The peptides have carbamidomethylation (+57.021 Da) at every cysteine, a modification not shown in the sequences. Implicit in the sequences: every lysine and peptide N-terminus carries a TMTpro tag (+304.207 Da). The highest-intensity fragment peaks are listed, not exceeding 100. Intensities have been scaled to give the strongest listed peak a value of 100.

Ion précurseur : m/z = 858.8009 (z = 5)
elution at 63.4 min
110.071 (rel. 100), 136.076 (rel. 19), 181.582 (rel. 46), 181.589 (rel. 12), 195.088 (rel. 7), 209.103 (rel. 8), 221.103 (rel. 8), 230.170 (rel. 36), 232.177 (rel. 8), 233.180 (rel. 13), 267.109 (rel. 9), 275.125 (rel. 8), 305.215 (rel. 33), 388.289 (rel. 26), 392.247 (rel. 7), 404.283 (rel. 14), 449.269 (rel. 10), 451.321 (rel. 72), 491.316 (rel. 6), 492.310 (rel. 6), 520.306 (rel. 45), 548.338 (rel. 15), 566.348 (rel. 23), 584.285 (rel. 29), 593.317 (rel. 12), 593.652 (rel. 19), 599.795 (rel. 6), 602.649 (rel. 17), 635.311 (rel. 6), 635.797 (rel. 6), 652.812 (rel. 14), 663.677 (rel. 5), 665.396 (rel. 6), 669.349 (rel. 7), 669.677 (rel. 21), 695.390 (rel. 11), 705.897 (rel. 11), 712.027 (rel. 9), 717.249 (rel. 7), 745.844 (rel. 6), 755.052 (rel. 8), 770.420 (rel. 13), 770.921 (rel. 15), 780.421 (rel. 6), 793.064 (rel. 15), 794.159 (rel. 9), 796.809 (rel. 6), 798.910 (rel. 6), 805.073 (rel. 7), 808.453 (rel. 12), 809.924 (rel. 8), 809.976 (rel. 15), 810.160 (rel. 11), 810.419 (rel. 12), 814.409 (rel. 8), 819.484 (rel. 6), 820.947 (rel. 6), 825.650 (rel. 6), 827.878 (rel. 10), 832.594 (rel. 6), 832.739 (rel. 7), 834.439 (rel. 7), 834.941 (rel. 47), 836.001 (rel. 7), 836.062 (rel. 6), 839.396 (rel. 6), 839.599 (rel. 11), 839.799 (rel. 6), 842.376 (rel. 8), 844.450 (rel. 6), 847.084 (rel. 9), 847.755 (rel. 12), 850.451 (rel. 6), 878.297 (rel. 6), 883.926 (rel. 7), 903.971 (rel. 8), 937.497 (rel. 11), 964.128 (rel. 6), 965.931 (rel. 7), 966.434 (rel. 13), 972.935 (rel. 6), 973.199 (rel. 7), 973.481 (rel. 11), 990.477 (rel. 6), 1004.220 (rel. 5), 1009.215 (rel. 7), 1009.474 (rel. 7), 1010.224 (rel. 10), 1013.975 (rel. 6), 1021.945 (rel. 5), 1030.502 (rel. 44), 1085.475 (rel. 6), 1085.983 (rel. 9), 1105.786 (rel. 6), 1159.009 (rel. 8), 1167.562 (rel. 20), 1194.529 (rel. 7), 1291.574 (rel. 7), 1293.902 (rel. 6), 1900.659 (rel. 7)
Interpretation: SGAPYKS(ph)EEEHAEQQNYYGEHHGDYEDK, 90%
Modifications: phosphorylation on S7; Calculated mass: 4288.9433 Da; Precursor error: +5.8 ppm; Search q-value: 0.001; Protein match: Ring-exported protein 1 (PF3D7_0935900, Q8I2G1); Position in protein: 137-164; Organism: Plasmodium falciparum; Stretches of unproven order: P4-Y5, K6-E10, A12-Q15, N16-Y18, G19-E20, D24-Y25
Labelled peaks:
* 110.071 = Imm-H
* 136.076 = Imm-Y
* 195.088 = int HG
* 209.103 = int HA
* 267.109 = int EH
* 275.125 = int HH
* 305.215 = tag ion
* 392.247 = b1
* 449.269 = b2
* 451.321 = y1
* 492.310 = a3
* 520.306 = b3
* 548.338 = y2-H2O
* 566.348 = y2
* 584.285 = y7++
* 635.311 = b11+++
* 652.812 = y8++
* 695.390 = y3
* 705.897 = b8-H3PO4++
* 745.844 = y10++
* 770.420 = b9-H3PO4++
* 770.921 = b9-H3PO4++ iso1
* 780.421 = b5
* 834.941 = b10-H3PO4++
* 883.926 = b10++
* 965.931 = y13++
* 966.434 = y13++ iso1
* 973.481 = y5
* 1030.502 = y6
* 1085.475 = y15-NH3++
* 1085.983 = y15-NH3++ iso1
* 1167.562 = y7

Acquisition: Sampled organism(s): Plasmodium falciparum 3D7. Sample conditions: strain: 3D7; material: schizonts; treatment: compound 2 for 2 h then washout for 15 min; extract: phosphopeptides (SMOAC TiO2 and Fe-NTA), high pH reversed-phase fraction; tmt mix: PKG-GFP control, pkg T695A and pkg T695E lines (rapamycin treated), 3 biological x 2 technical replicates; fraction: 4. Proteins were digested with trypsin. Recorded with HCD fragmentation (instrument: Orbitrap Eclipse).